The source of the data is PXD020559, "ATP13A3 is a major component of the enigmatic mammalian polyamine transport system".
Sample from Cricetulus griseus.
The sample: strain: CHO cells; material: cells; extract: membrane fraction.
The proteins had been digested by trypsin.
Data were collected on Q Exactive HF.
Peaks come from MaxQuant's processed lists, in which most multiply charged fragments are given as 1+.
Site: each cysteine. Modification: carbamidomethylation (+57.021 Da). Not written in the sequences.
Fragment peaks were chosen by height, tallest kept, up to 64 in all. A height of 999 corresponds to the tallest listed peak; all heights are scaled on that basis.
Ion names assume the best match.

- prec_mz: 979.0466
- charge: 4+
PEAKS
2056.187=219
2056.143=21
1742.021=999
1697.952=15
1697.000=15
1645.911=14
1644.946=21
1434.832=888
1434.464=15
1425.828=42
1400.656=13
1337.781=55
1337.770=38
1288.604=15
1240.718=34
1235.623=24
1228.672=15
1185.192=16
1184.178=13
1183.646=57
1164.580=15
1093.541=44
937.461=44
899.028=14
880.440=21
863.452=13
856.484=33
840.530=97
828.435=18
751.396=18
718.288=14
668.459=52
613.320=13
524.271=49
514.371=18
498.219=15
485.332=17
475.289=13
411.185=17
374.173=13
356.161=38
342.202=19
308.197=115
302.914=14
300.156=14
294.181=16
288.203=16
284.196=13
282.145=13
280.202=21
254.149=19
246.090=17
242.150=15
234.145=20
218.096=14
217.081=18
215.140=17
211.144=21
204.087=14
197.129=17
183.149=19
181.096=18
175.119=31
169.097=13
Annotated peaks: {"y1 +R": 175.119, "y8": 840.530, "y13": 1425.828, "y16 +GTI": 1697.000, "y19 +PYV": 2056.187, "y22++ +PTI": 1184.178, "b3 +[Acetyl]-MLS": 374.173, "b7": 828.435, "b3-H2O": 356.161}
Putative IDs:
1) [Acetyl]-MLSLNNLQNIIYSPTIPYVGTISEQLKPGSLIVVR [60%]